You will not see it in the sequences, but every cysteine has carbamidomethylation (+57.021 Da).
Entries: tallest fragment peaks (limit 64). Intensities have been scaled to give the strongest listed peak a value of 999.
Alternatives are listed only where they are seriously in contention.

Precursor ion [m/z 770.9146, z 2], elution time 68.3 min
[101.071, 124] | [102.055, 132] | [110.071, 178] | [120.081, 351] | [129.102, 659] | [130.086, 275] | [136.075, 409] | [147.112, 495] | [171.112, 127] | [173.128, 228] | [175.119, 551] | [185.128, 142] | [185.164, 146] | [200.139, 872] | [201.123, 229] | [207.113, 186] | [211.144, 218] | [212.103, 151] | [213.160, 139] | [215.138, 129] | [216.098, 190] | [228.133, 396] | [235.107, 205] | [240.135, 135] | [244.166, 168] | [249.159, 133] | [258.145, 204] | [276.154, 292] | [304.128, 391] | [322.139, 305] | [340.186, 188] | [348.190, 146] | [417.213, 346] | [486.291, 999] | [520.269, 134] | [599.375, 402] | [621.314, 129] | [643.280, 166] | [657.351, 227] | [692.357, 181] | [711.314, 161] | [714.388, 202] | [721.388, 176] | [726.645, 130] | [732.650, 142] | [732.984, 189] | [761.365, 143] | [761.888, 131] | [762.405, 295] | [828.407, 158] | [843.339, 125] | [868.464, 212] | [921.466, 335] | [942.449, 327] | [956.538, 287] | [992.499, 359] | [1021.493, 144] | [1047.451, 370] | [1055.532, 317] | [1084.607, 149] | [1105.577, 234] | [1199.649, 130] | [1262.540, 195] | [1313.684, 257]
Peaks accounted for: 102.055 Imm-E; 129.102 y1-H2O; 130.086 y1-NH3; 147.112 y1; 200.139 a2; 228.133 b2; 258.145 y2-H2O; 276.154 y2; 340.186 internal-PLE; 486.291 y4; 599.375 y5; 657.351 y11++; 762.405 parent-NH3++; 942.449 b8; 956.538 y8; 1055.532 b9; 1199.649 y10; 1313.684 y11
Leading candidate: NINDKLEDIPLEK
Est. probability: 99%
Modifications: none
Elemental formula: C67H113N17O24
Explained intensity: 42%
Backbone bonds with an ion: 7 of 12
Protein match: Uncharacterized protein (AXG93_977s1220, A0A176WEH4)
Protein positions: 779-791
Protein's organism: Marchantia polymorpha

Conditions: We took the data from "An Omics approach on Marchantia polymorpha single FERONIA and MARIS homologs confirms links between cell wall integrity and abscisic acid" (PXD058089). Source organism: Marchantia polymorpha. Recorded for this sample: run type: fraction series; material: thallus with rhizoids; pooled conditions: Tak-1, Tak-2, Mpfer-1, Mpmri-1; extract: strong cation exchange fractionation; fraction: SCX fraction 7. Proteins were subjected to digestion with trypsin. Instrument: Q Exactive Plus; fragmentation: HCD.